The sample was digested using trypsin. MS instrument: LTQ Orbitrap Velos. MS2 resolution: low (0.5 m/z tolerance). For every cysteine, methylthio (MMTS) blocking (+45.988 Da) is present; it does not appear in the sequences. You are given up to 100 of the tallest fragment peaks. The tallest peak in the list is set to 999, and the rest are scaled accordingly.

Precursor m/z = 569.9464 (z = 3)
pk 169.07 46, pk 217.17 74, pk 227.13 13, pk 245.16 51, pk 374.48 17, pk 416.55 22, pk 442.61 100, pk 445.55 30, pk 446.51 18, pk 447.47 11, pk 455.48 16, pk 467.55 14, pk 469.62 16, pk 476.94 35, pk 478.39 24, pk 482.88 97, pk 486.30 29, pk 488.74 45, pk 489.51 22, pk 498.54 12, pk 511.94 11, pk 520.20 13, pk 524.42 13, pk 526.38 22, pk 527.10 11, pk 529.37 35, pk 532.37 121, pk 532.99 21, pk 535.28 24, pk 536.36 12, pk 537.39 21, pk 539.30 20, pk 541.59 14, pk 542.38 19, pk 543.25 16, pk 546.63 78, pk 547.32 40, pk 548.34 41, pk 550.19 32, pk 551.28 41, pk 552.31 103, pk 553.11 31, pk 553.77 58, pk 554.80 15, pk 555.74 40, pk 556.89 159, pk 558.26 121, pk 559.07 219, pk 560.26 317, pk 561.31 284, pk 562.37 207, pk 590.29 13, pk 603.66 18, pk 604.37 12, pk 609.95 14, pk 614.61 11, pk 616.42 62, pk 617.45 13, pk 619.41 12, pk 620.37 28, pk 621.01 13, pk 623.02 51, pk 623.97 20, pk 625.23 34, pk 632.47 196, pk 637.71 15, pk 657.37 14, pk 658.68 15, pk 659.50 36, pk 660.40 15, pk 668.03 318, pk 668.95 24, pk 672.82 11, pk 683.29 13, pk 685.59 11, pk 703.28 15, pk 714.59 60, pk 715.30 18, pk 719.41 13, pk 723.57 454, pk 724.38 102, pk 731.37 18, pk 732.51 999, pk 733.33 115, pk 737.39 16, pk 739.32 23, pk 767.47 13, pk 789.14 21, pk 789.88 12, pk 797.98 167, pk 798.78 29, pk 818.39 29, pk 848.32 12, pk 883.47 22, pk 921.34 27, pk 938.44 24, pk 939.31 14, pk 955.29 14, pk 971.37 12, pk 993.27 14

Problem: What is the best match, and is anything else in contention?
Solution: LMEAGNHHSDSIIQR
ID confidence: almost certain, 99%

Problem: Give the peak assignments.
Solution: y4 (529.37) | y7 +SDS (818.39) | y8^2+ +H (478.39) | y11^2+ +GNH (632.47) | y12^2+ +A (668.03) | y13^2+ +E (732.51) | y14^2+ +M (797.98) | y14^3+ (532.37) | b2 +LM (245.16) | y13-18^2+ (723.57) | a2 (217.17)

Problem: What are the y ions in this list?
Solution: y4, y7, y8, y11, y12, y13 and y14.

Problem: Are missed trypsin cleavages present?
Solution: None were missed.

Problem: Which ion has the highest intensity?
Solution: The peak at m/z 732.51 comes from y13^2+, that is, the last 13 residues (EAGNHHSDSIIQR), charge 2+.